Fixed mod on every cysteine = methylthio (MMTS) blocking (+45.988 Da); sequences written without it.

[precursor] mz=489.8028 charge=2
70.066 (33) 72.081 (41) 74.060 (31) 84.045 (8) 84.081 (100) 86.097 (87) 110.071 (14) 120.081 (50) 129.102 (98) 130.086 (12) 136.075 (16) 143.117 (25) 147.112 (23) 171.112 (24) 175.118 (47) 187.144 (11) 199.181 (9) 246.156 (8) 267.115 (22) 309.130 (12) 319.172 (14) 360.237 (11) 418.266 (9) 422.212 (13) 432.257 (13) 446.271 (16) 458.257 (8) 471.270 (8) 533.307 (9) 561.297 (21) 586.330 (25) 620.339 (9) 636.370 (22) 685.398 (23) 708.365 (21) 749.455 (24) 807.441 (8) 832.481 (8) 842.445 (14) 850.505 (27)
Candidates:
1. KTIFATGLK, probability 0.99
Molecular formula: C46H79N11O12
Calculated monoisotopic mass: 977.5910 Da
Precursor error: +0.1 ppm
Matched intensity: 50%
Taxon: Saccharomyces cerevisiae
Ions assigned: immonium K-NH3 at 84.08; y1-H2O at 129.10; immonium L/I at 86.10; immonium F at 120.08; immonium T at 74.06; y8 at 850.51; y7 at 749.46; y1 at 147.11; y6 at 636.37; y1-NH3 at 130.09; y4 at 418.27; b8 at 832.48

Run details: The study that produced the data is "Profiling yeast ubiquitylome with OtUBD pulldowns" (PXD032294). Sample origin: Saccharomyces cerevisiae. Sample details: material: whole cell lysate, affinity pulldown eluate; medium: YPD; time: mid-exponential phase. The digestion used trypsin. Data were collected on Q Exactive.